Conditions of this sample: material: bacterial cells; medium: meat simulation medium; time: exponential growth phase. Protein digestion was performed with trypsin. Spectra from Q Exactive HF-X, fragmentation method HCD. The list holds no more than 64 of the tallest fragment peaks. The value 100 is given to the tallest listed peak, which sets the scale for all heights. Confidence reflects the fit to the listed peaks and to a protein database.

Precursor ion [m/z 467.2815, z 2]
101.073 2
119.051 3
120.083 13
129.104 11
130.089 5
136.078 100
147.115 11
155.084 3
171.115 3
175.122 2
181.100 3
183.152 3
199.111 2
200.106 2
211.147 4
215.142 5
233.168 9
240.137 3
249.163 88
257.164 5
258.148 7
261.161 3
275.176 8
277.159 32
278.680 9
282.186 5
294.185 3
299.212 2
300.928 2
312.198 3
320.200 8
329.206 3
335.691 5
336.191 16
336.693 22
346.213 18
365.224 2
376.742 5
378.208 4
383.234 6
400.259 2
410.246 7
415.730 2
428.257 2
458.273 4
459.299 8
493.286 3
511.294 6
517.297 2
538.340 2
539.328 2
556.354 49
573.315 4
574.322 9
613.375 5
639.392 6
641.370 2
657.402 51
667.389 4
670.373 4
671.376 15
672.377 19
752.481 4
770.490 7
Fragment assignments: y1 = 147.12, y2 = 275.18, y3 = 346.21, y4 = 459.30, y5 = 556.35, y5++ = 278.68, y6 = 657.40, y6++ = 329.21, y7 = 770.49, b2 = 277.16, b3 = 378.21, y1-H2O = 129.10, y1-NH3 = 130.09, y2-H2O = 257.16, y2-NH3 = 258.15, y5-NH3 = 539.33, y6-H2O = 639.39, y6-H2O++ = 320.20, y7-H2O = 752.48, y7-H2O++ = 376.74, b6-H2O = 641.37, a2 = 249.16, precursor-H2O++ = 458.27, internal-TP-CO = 171.12, internal-TP-H2O = 181.10, internal-PL-CO = 183.15, internal-TP = 199.11, internal-AQ = 200.11, internal-PL = 211.15, internal-LT = 215.14, internal-PLA = 282.19, internal-LTP-H2O = 294.19, internal-LTP = 312.20, internal-TPLA = 383.23, internal-PLAQ = 410.25, Q immonium = 101.07, Y immonium = 136.08
Sequences that fit:
* YLTPLAQK | 99%
Calculated mass: 932.5331 Da | Error: +16.4 ppm | Explained intensity: 75% | Cleavages seen: 7 of 7 | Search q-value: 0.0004 | Residues whose order the peaks leave open: none